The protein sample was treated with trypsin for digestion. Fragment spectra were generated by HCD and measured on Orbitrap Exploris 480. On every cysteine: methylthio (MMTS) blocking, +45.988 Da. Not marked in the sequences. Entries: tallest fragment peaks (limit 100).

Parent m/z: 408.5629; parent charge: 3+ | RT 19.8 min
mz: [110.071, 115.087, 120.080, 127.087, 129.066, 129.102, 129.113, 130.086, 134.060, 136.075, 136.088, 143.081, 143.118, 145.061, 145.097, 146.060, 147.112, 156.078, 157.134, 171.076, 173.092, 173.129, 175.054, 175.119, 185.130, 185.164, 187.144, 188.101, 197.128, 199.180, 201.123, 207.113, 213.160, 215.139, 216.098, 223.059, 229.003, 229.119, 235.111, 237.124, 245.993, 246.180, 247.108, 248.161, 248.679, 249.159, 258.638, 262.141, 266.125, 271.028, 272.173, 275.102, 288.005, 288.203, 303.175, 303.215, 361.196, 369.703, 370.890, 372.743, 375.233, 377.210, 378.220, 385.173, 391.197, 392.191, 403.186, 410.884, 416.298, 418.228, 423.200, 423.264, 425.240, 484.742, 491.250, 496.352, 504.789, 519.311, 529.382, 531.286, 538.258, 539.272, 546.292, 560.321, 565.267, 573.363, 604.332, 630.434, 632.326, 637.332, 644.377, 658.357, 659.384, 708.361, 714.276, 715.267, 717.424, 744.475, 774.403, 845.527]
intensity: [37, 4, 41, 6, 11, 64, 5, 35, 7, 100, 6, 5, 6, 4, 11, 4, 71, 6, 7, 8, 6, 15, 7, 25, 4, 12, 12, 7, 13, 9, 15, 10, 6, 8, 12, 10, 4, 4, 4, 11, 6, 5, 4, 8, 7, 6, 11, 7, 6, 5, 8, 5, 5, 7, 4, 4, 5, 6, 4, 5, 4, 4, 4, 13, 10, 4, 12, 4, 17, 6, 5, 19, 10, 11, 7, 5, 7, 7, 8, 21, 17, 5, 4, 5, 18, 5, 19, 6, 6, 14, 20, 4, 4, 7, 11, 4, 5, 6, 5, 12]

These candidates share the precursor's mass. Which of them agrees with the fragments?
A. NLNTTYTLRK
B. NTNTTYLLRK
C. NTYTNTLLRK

(C)
Matches (b and y ions) = 3 for A, 6 for B and 11 for C.

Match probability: 0.99
Assigned peaks: 147.112 y1; 303.215 y2; 416.298 y3; 529.382 y4; 630.434 y5; 744.475 y6; 372.743 y6(2+); 845.527 y7; 423.264 y7(2+); 504.789 y8(2+); 216.098 b2; 129.102 y1-18; 130.086 y1-17; 188.101 a2; 129.113 Imm-R; 136.075 Imm-Y